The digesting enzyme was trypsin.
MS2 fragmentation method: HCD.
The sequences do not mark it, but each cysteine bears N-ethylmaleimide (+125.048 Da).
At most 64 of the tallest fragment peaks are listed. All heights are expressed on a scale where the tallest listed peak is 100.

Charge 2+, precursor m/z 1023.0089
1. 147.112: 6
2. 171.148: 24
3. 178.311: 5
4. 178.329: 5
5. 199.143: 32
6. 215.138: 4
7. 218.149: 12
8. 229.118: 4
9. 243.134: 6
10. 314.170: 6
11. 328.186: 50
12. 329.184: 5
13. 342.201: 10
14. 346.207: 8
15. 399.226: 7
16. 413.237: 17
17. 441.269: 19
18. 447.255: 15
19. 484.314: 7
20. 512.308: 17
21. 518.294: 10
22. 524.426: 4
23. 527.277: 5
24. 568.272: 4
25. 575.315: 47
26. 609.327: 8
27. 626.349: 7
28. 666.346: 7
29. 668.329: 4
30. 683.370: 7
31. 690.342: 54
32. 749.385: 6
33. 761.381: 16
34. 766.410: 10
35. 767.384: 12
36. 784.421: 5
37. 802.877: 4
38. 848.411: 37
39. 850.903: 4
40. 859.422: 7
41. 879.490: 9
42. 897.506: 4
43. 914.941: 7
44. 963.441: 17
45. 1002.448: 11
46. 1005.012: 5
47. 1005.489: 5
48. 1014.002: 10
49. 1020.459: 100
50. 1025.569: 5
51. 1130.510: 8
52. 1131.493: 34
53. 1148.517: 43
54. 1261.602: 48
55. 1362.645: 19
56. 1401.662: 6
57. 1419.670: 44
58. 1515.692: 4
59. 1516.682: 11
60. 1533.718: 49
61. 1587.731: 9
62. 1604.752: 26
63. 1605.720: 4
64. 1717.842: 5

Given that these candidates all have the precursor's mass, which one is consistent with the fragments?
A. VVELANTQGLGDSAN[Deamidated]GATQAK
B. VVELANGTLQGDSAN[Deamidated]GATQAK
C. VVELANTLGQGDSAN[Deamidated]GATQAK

The answer is B. Counting the matched b and y ions gives 23 for A, 29 for B and 25 for C.

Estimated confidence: 99%
Peak assignments: y11 at 1020.46 | y7 at 690.34 | b3 at 328.19 | y16 at 1533.72 | y13 at 1261.60 | y6 at 575.32 | y15 at 1419.67 | y12 at 1148.52 | y9 at 848.41 | y12-NH3 at 1131.49 | b2 at 199.14 | y17 at 1604.75 | a2 at 171.15 | y14 at 1362.65 | b4 at 441.27 | b5 at 512.31 | y10 at 963.44 | internal VELA at 413.24 | y8 at 761.38 | y4 at 447.26 | b8-NH3 at 767.38 | y2 at 218.15 | y16-NH3 at 1516.68 | y11-H2O at 1002.45 | y5 at 518.29 | internal VEL at 342.20 | b8-H2O at 766.41 | precursor-H2O(2+) at 1014.00 | y17-NH3 at 1587.73 | b9-H2O at 879.49 | y12-H2O at 1130.51 | y3 at 346.21 | b6-NH3 at 609.33 | b6 at 626.35 | y19-H2O(2+) at 914.94 | a5 at 484.31 | b7 at 683.37 | y18(2+) at 859.42 | b7-NH3 at 666.35 | internal ELA at 314.17 | internal EL at 243.13 | y15-H2O at 1401.66 | y1 at 147.11 | b8 at 784.42 | b10 at 1025.57 | y3-NH3 at 329.18 | y18 at 1717.84 | y17(2+) at 802.88 | internal VE at 229.12 | y16-H2O at 1515.69 | b9 at 897.51 | y18-NH3(2+) at 850.90 | internal TL at 215.14